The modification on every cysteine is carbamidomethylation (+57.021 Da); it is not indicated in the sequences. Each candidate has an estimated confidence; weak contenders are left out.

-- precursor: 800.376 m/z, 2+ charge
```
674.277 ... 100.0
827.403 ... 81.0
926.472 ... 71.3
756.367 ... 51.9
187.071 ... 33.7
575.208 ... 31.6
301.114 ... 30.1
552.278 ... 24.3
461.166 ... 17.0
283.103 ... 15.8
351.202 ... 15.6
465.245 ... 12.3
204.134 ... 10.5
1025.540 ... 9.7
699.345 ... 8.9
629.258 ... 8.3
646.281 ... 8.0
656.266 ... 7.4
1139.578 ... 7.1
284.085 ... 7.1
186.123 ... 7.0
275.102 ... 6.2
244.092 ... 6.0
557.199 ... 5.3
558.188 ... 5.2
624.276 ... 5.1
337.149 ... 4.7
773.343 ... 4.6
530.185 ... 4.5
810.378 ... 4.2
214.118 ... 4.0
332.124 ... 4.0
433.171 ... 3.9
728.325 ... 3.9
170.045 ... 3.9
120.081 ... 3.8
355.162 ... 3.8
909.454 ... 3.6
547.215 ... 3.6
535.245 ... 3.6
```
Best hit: (pyro)-QYGENVVAGFSNFGK
Assignment confidence: secure
Close rivals: none
Modifications: cyclisation to pyroglutamate on the N-terminus; Formula: C73H102N18O23; Backbone bonds with an ion: 12 of 14; Residues the ladder does not order: Q1-Y2, G14-K15
What each peak is:
674.277 b6
827.403 y8
926.472 y9
756.367 y7
187.071 GE internal
575.208 b5
301.114 GEN internal
552.278 y5
461.166 b4
283.103 GEN-H2O internal
351.202 y3
465.245 y4
204.134 y2
1025.540 y10
699.345 y6
646.281 a6
656.266 b6-H2O
1139.578 y11
186.123 y2-H2O
275.102 b2
244.092 EN internal
557.199 b5-H2O
558.188 b5-NH3
773.343 b7
810.378 y8-NH3
214.118 NV internal
332.124 b3
433.171 a4
120.081 immonium F
547.215 a5
535.245 y5-NH3

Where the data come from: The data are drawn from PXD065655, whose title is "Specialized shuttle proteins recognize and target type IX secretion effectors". Origin (species): Flavobacterium johnsoniae. Experimental condition: strain: CJ1827 (streptomycin-resistant derivative of ATCC 17061); material: cell lysate; medium: Casitone Yeast Extract (CYE); extract: anti-GFP co-immunoprecipitation after DSSO cross-linking. Cleavage enzyme: trypsin. Spectra from Q Exactive Plus. Multiply charged fragments may be listed at their singly charged m/z, since the data were charge-deconvoluted.